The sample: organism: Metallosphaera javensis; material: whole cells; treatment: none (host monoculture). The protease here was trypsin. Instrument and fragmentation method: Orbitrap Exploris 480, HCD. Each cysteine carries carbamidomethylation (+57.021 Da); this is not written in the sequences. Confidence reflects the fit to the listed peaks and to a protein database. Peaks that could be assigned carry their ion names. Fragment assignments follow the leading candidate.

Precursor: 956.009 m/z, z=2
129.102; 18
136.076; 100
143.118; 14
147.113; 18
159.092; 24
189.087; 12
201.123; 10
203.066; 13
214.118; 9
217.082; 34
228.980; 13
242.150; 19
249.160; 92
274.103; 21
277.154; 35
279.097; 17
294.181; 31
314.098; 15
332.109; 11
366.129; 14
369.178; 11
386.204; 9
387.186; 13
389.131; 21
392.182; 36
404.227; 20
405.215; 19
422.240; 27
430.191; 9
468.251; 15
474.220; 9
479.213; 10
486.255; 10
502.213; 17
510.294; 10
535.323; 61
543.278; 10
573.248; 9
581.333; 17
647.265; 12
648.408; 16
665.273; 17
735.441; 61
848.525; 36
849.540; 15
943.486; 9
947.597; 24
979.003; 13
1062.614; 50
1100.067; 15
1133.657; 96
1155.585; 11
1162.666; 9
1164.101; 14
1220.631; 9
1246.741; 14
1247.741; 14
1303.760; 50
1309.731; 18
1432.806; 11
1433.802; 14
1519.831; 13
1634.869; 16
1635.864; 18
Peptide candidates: no confident match
Measured neutral mass: 1910.003 Da